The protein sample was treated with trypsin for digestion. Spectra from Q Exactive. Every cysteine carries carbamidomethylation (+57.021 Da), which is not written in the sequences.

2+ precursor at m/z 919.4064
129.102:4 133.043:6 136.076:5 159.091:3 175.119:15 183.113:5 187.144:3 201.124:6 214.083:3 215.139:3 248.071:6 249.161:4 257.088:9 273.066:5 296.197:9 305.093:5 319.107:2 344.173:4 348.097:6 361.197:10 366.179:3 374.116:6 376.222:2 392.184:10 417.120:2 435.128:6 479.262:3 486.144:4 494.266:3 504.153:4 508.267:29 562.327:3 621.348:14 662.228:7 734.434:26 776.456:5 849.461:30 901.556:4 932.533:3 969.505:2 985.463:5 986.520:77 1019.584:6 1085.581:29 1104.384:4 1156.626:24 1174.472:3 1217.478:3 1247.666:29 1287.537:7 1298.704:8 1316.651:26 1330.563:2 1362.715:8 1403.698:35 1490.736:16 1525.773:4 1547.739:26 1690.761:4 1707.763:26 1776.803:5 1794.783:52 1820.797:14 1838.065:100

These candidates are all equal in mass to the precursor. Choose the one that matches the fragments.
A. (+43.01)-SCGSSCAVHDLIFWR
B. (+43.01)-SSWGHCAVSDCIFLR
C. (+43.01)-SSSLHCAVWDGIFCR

A; (+43.01)-SCGSSCAVHDLIFWR.

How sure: 0.90
Peak annotations:
- imm(C(cam)), 133.043
- imm(W), 159.091
- y1+, 175.119
- int(SC), 248.071
- b2-H2O+, 273.066
- int(CGS), 305.093
- int(SCA), 319.107
- y2-NH3+, 344.173
- b3+, 348.097
- y2+, 361.197
- int(HDL), 366.179
- b4-H2O+, 417.120
- b4+, 435.128
- int(HDLI), 479.262
- b5-H2O+, 504.153
- y3+, 508.267
- y4+, 621.348
- y5+, 734.434
- y6+, 849.461
- y7-NH3+, 969.505
- y7+, 986.520
- y8+, 1085.581
- b10+, 1104.384
- y9+, 1156.626
- b11+, 1217.478
- y10+, 1316.651
- b12+, 1330.563
- y11+, 1403.698
- y12+, 1490.736
- y13+, 1547.739
- y14-NH3+, 1690.761
- y14+, 1707.763